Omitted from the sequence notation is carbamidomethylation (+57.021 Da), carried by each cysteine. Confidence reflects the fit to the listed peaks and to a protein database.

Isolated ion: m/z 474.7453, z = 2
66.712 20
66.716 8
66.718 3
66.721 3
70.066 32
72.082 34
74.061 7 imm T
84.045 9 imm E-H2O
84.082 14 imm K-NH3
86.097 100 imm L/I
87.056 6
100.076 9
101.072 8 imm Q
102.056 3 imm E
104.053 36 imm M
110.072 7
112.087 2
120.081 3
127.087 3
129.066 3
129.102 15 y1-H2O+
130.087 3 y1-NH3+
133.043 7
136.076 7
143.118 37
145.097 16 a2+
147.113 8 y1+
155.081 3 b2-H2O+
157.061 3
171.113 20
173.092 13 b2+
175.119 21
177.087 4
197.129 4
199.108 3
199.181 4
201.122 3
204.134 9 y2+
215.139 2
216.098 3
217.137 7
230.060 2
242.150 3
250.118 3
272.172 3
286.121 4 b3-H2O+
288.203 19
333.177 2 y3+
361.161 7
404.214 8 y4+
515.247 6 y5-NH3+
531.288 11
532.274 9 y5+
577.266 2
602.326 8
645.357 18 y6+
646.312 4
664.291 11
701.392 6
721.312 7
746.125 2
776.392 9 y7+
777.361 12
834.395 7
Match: ATMLQAEGK - 0.99
Modifications: none
Elemental formula: C39H69N11O14S
Mass error: +1.5 ppm
Matched intensity: 45%
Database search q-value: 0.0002
Protein match: Protein QmcA (MXAN_3984, Q1D5A9)
Organism: Myxococcus xanthus
Residues the ladder does not order: A1-T2

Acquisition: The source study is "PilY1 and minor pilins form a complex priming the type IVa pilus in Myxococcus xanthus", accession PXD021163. Sample from Myxococcus xanthus DK 1622. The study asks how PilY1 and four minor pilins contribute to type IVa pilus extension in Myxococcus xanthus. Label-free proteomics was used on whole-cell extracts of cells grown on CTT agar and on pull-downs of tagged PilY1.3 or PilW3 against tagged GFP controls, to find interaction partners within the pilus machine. Cells lysed in 2% SLS at 95 °C, reduced (TCEP), alkylated (iodoacetamide), acetone precipitated, trypsin digested, C18 desalted; nanoLC C18 120 min gradient on Q Exactive Plus, data-dependent MS/MS, label-free quantification (iBAQ). Conditions of this sample: strain: DK1622 derivative. Proteins were proteolysed with trypsin.